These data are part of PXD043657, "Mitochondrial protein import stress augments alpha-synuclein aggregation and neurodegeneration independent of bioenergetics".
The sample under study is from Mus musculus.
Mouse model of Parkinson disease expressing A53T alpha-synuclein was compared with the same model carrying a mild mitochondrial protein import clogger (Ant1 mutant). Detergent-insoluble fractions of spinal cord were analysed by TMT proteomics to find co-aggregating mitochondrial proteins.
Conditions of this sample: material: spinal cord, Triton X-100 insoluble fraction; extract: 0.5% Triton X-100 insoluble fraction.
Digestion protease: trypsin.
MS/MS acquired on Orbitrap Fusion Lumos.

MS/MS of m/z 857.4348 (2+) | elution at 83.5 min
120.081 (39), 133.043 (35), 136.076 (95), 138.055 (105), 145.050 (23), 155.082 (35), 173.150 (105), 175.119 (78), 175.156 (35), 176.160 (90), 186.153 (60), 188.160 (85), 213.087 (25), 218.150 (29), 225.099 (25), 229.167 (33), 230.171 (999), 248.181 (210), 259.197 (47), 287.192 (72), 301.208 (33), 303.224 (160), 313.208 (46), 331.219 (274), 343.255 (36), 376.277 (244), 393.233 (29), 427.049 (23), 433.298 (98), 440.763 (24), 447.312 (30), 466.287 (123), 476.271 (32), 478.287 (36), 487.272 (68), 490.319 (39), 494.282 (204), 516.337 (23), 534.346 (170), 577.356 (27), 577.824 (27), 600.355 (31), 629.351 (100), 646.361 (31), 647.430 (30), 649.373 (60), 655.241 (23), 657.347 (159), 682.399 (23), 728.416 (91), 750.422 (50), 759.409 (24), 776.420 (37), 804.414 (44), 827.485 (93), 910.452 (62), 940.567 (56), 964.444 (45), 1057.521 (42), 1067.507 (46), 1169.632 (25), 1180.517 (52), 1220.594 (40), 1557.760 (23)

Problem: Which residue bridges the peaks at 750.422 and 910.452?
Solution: The residue matching the gap of 160.030 is cysteine (C) with carbamidomethylation, residue mass 160.031.

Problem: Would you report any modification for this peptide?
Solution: Yes, a TMT 6/10/11-plex tag on the N-terminus, carbamidomethylation on C5 and a TMT 6/10/11-plex tag on K10.

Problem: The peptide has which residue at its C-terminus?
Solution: Lysine, i.e. K.

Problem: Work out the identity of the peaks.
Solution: 120.081 [F immonium]; 133.043 [C(cam) immonium]; 136.076 [Y immonium]; 230.171 [whole tag]; 303.224 [a1]; 331.219 [b1]; 376.277 [y1]; 433.298 [y2]; 466.287 [a2]; 476.271 [b2-H2O]; 494.282 [b2]; 516.337 [y3-H2O]; 534.346 [y3]; 629.351 [a3]; 649.373 [y4]; 657.347 [b3]; 750.422 [y5]; 776.420 [a4]; 804.414 [b4]; 910.452 [y6]; 964.444 [b5]; 1057.521 [y7]; 1180.517 [b7]; 1220.594 [y8]

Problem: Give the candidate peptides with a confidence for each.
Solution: [TMT6plex]-TYYFC[Carbamidomethyl]TDTGK[TMT6plex] 99%

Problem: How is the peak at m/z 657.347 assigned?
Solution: The ion b3 gives the peak at m/z 657.347; it corresponds to the first 3 residues (TYY), charge 1+.

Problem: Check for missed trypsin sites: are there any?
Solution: The peptide contains none.

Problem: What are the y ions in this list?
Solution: y1, y2, y3, y4, y5, y6, y7 and y8.

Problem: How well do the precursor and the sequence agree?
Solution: Using the theoretical m/z of 857.4316, one obtains an error of +3.8 ppm.